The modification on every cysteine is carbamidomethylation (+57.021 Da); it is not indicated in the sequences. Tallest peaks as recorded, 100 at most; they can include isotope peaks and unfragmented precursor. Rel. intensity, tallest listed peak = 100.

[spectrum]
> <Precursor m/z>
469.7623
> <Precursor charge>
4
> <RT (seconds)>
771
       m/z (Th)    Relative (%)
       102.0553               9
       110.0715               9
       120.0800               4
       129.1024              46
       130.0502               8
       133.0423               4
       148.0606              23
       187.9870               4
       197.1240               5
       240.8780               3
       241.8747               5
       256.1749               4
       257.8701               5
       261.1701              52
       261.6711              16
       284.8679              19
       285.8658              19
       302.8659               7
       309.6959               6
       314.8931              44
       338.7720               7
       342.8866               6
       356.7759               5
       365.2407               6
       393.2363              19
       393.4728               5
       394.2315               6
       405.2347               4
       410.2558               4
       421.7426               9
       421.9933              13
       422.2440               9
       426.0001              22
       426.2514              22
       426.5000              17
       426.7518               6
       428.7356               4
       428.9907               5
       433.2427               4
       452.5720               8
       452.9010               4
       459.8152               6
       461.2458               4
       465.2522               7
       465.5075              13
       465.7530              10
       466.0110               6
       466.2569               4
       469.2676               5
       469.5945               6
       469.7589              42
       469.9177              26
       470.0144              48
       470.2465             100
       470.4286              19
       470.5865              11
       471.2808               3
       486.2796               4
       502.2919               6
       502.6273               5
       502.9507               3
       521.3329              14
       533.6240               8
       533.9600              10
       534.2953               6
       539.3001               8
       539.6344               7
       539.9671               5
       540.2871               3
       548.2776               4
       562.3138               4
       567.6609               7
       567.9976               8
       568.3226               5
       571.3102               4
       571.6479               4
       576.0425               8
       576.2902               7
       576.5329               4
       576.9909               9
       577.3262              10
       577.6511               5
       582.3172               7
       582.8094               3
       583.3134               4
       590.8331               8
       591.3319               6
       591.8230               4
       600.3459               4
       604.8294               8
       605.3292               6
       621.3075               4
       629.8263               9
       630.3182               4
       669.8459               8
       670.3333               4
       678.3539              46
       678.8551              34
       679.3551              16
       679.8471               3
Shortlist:
* RVHKPPKVQEKCQLE: very high, 99%
Modifications: only the fixed ones | Elemental formula: C81H138N26O23S | Calculated mass: 1875.0149 Da | Intensity explained: 41%
Labelled peaks:
102.06 imm E
110.07 imm H
120.08 b2-NH3(2+)
130.05 y1-H2O
133.04 imm C(cam)
148.06 y1
197.12 b3(2+)
256.17 b2
261.17 b4(2+)
261.67 b4(2+) M+1
309.70 b5(2+)
365.24 a3
393.24 b3
452.57 y11(3+)
465.25 parent-H2O(4+)
465.51 parent-NH3(4+)
469.76 parent(4+)
470.01 parent(4+) M+1
521.33 b4
539.30 b13(3+)
539.63 b13(3+) M+1
539.97 b13(3+) M+2
576.99 b14(3+)
577.33 b14(3+) M+1
600.35 b10(2+)
621.31 y10-NH3(2+)
629.83 y10(2+)
669.85 y11-NH3(2+)
678.35 y11(2+)
678.86 y11(2+) M+1
679.36 y11(2+) M+2

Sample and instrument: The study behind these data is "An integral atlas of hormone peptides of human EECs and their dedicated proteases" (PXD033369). This sample is of Homo sapiens origin. Experimental condition: genotype: wild type. No protease was used to prepare these peptides. MS/MS acquired on Orbitrap Exploris 480.